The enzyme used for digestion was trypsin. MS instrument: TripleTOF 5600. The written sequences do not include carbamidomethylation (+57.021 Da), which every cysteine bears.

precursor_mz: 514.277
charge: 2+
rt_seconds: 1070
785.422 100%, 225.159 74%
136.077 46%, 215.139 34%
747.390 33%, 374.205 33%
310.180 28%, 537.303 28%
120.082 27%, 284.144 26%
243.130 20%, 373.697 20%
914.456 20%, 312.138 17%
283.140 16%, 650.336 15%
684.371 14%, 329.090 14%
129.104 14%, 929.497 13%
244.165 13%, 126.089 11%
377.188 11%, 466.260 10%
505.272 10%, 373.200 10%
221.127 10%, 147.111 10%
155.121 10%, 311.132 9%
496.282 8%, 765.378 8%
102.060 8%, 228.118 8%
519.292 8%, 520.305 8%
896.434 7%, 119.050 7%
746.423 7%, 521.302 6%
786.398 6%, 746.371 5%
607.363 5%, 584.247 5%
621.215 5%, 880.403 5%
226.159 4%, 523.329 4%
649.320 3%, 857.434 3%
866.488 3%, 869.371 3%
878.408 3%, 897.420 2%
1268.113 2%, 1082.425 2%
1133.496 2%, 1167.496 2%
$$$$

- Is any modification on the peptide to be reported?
  The answer is no.

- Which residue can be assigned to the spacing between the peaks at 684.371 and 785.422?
  It works out to 101.051, which fits threonine (T) (residue mass 101.048).

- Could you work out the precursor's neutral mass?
  From (m/z − 1.00728) × 2 we get 1026.539 Da.

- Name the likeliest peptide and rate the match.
  LETFAGVYK
Certainty: 0.99

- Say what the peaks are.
  * 120.082 = imm F
* 136.077 = imm Y
* 147.111 = y1
* 215.139 = a2
* 243.130 = b2
* 310.180 = y2
* 466.260 = y4
* 505.272 = parent-18^2+
* 537.303 = y5
* 684.371 = y6
* 785.422 = y7
* 896.434 = y8-18
* 897.420 = y8-17
* 914.456 = y8

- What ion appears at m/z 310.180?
  The peak at m/z 310.180 belongs to y2, i.e. the last 2 residues (YK), charge 1+.